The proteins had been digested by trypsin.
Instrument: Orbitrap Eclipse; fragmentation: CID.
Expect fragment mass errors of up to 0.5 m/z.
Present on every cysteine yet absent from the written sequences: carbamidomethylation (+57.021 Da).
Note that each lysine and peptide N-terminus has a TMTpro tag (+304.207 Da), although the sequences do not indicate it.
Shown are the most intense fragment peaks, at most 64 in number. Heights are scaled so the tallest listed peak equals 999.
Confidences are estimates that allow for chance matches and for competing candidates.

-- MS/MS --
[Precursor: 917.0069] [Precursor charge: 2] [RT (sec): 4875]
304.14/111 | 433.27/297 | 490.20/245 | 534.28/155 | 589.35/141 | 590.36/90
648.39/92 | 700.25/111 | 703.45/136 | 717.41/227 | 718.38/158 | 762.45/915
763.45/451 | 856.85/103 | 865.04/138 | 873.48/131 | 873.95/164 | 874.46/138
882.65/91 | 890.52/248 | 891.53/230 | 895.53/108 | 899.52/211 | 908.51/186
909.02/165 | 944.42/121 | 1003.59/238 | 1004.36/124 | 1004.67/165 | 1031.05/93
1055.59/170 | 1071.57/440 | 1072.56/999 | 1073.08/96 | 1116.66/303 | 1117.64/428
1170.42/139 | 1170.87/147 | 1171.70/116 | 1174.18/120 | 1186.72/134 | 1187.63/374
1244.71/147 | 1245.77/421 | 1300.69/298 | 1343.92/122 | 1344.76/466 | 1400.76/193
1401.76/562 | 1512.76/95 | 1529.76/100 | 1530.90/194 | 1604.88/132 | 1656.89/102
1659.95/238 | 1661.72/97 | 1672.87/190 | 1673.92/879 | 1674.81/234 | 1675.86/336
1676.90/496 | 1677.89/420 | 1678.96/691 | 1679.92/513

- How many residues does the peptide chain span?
  The peptide is 13 residues long.

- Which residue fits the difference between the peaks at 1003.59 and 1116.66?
  The spacing of 113.07 matches leucine or isoleucine (L/I), whose residue mass is 113.08.

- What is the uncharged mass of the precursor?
  1831.999 Da. Working: subtract the proton mass 1.00728 from the m/z, then multiply by 2.

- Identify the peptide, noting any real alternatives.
    QTLDQLIQVGEER (prob. 99%)

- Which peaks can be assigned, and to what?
  762.45,b4
763.45,b4 isotope
1071.57,y9
1116.66,b7
433.27,b1 or y3
890.52,b5
490.20,y4
1003.59,b6
717.41,y6
1400.76,y12
534.28,b2
1244.71,b8
589.35,y5
1186.72,y10
873.48,b5-NH3
1343.92,b9
304.14,y2
1529.76,b11
1512.76,b11-NH3

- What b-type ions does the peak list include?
  b2, b4, b5, b6, b7, b8, b9 and b11.

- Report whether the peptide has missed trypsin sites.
  The peptide contains none.

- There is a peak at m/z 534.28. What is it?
  Peak m/z 534.28 -> b2: the first 2 residues (QT), charge 1+.

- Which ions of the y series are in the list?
  y2, y4, y5, y6, y9, y10 and y12.